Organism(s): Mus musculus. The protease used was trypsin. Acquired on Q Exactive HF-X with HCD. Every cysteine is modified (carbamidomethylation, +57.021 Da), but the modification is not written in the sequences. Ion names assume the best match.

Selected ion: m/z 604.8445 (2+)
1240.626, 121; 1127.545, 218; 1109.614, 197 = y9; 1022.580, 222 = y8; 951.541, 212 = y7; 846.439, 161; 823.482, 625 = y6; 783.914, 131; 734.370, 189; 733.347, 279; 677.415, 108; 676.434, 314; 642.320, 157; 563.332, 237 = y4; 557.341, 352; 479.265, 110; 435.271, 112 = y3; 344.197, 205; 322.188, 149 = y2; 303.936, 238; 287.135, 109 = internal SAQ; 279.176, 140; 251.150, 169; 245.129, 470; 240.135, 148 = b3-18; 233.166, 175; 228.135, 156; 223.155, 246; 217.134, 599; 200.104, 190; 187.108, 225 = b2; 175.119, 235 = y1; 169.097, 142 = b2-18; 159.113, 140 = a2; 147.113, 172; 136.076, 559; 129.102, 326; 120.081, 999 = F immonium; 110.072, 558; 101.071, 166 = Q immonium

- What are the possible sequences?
  VSAQFLQLFR
Confidence in the match: confident

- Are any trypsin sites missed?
  No, none.